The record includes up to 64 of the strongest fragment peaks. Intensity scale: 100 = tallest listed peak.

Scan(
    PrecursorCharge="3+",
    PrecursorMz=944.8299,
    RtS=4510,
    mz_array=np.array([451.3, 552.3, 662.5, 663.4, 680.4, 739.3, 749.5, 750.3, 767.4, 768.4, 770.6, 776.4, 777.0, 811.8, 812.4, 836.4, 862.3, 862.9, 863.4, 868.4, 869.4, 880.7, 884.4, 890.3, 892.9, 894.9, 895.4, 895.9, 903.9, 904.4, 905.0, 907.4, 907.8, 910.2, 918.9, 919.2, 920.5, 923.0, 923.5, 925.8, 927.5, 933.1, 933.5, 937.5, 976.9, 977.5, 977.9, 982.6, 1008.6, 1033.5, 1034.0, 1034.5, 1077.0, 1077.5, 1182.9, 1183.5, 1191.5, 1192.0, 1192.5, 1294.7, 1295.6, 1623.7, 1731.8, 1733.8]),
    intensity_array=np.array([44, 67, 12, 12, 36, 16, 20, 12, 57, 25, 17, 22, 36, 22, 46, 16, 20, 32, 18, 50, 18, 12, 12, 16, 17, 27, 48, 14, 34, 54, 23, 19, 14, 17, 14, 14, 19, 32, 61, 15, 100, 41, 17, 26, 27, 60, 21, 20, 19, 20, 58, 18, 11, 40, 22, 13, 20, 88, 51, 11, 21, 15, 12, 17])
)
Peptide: (tmtpro)-DGYVEPSEIGEAATTAGLSQTK(tmtpro)
Confidence in the match: strong, 90%
Other candidates: none close
Chemical formula: C110[13C]14H200N26[15N]4O44
Precursor mass error: -0.2 ppm
Bond coverage: 13 of 21
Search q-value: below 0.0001
From protein: DUF3052 domain-containing protein (KY5_2446c, A0A291Q7R5)
Measured neutral mass: 2831.468 Da
Assignments: y1 (451.3) | y2 (552.3) | y3-H2O (662.5) | y3-NH3 (663.4) | y3 (680.4) | b4 (739.3) | y4-H2O (749.5) | y4-H2O isotope (750.3) | y4 (767.4) | y4 isotope (768.4) | b12^2 (776.4) | b13^2 (812.4) | b14^2 (862.9) | b5 (868.4) | b5 isotope (869.4) | y5 (880.7) | b15-H2O^2 (903.9) | y6-NH3 (920.5) | y6 (937.5) | b17^2 (977.5) | y7 (1008.6) | b18^2 (1034.0) | b19^2 (1077.5) | b21^2 (1192.0) | b9 (1294.7)

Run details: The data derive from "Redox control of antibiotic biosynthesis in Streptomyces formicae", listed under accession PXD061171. The material is from Streptomyces formicae. Sample details: material: whole-cell biomass; medium: SFM agar; time: 5 days growth. Digest: trypsin. Recorded with CID fragmentation (instrument: Orbitrap Eclipse). The fragment scans are low resolution (about ±0.5 m/z).